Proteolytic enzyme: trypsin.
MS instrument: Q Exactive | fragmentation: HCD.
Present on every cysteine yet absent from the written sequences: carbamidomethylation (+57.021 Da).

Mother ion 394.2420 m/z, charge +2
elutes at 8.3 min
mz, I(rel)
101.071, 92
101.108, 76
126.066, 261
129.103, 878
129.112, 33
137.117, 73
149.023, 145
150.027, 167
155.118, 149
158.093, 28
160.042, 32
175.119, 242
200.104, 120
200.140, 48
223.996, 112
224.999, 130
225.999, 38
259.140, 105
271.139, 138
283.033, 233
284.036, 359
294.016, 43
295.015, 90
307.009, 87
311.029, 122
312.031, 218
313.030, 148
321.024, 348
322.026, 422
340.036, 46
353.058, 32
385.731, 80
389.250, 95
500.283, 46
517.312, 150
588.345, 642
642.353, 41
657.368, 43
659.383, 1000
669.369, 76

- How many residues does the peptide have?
  Number of residues: 7.

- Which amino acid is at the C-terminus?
  Residue: arginine (R).

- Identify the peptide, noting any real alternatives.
  KAAQITR
Probability correct: 99%

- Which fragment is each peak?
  {"175.12": "y1", "389.25": "y3", "517.31": "y4", "588.35": "y5", "659.38": "y6", "200.14": "b2", "158.09": "y1-NH3", "259.14": "y2-NH3", "500.28": "y4-NH3", "642.35": "y6-NH3", "101.11": "a1", "385.73": "prec-NH3^2", "271.14": "internal-AAQ", "101.07": "immonium Q", "129.11": "immonium R"}